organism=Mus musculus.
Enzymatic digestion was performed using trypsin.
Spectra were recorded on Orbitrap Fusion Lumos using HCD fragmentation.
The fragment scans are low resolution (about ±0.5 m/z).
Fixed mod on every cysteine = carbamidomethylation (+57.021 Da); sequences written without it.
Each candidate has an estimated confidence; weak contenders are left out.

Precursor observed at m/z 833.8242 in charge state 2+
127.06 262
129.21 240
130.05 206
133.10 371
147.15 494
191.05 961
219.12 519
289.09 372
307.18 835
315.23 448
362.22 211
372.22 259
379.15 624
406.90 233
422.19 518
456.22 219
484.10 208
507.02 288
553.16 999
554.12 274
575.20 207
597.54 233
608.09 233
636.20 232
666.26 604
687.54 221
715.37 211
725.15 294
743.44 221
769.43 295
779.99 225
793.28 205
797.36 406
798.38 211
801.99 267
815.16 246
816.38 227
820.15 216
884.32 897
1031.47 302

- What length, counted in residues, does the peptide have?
  14 residues long.

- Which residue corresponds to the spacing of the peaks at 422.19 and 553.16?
  Delta = 130.97; match: methionine (M) (residue mass 131.04).

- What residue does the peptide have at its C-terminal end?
  Lysine (K)

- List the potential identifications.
  M(ox)ACGAEFSMLMDCK, very high

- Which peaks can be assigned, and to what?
  y1 147.15, y2 307.18, y3 422.19, y4 553.16, y5 666.26, y6 797.36, y7 884.32, y8 1031.47, y12++ 725.15, b2 219.12, b3 379.15, b6 636.20, y1-H2O 129.21, y2-H2O 289.09, a2 191.05, y4 isotope 554.12, y6 isotope 798.38

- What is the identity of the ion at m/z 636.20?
  m/z 636.20 is b6: the first 6 residues (MACGAE), charge 1+.

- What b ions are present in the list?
  b2, b3 and b6.

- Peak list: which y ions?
  y1, y2, y3, y4, y5, y6, y7, y8 and y12.